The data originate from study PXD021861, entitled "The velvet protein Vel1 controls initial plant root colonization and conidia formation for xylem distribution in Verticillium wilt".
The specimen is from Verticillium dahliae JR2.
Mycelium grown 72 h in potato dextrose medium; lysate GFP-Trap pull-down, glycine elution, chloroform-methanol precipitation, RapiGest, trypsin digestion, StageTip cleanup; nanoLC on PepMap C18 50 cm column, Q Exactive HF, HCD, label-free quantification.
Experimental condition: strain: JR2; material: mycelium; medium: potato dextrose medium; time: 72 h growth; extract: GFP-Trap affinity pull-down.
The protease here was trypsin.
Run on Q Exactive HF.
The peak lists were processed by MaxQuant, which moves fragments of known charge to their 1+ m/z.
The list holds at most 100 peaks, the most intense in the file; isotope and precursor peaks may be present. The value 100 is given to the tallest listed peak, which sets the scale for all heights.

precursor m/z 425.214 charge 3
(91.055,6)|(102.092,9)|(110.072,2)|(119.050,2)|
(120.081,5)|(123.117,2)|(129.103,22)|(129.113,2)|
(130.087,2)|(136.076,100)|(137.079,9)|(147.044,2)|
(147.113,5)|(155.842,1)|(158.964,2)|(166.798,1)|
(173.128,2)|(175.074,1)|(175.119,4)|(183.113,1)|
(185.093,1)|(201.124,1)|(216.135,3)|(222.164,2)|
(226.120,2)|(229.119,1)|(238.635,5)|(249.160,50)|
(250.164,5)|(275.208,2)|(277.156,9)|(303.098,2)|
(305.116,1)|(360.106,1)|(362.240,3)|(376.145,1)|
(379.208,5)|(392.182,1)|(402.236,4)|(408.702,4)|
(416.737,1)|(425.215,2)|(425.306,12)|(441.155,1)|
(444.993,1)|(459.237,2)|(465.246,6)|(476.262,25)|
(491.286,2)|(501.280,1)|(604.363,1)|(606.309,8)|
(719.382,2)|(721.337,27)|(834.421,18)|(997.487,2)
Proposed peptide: YLYLDDESKK
Estimated confidence: very high, 99%
PTMs: none
Elemental formula: C58H88N12O20
Calculated mass: 1272.6238 Da
Intensity explained: 69%
Cleavages seen: 8 of 9
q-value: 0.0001
Order not fixed by the main ion series: Y1-L2
Matched peaks: 129.103 y1-H2O | 130.087 y1-NH3 | 136.076 imm Y | 137.079 imm Y M+1 | 147.113 y1 | 201.124 internal-LD-CO | 216.135 internal-SK | 229.119 internal-LD | 249.160 a2 | 250.164 a2 M+1 | 275.208 y2 | 277.156 b2 | 360.106 internal-DDE | 362.240 y3 | 392.182 internal-YLD | 425.215 parent+++ | 491.286 y4 | 606.309 y5 | 721.337 y6 | 834.421 y7 | 997.487 y8